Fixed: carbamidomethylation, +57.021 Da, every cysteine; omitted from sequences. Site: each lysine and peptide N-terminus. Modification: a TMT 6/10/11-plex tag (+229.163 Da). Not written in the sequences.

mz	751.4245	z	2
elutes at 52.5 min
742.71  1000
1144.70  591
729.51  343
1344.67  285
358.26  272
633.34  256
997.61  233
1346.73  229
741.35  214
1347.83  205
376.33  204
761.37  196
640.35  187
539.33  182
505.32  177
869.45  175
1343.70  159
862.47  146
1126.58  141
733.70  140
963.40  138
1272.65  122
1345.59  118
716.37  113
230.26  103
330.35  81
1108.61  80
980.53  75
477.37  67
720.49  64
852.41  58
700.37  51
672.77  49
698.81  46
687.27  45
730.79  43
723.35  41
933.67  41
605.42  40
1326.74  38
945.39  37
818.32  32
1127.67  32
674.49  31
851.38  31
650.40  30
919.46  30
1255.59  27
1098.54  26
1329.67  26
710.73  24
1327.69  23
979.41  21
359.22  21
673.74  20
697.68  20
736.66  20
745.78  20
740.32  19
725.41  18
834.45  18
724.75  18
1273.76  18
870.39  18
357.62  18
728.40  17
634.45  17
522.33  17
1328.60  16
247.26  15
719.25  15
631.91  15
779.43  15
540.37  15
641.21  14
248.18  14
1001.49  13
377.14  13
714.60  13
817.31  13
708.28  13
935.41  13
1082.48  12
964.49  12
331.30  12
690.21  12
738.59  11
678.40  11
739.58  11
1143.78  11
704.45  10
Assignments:
742.71	prec-H2O++
1144.70	y7
358.26	b1
633.34	b3
997.61	y6
741.35	y4
376.33	y1
761.37	b4
640.35	y3
539.33	y2
505.32	b2
869.45	y5
862.47	b5
1126.58	b7
963.40	b6
330.35	a1
1108.61	b7-H2O
980.53	y6-NH3
477.37	a2
852.41	y5-NH3
723.35	y4-H2O
605.42	a3
1098.54	a7
870.39	y5 M+1
634.45	b3 M+1
540.37	y2 M+1
641.21	y3 M+1
377.14	y1 M+1
964.49	b6 M+1
Hits:
1. QFQQTTYK (prob. 0.99)
Calculated mass: 1500.8342 Da; Backbone bonds with an ion: 7 of 7; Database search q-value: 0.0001; Observed mass: 1500.834 Da; Order taken from the database: none

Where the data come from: The sample analysed here came from Mus musculus. Enzyme used for proteolysis: trypsin. Fragmented using CID. The fragment scans are low resolution (about ±0.5 m/z).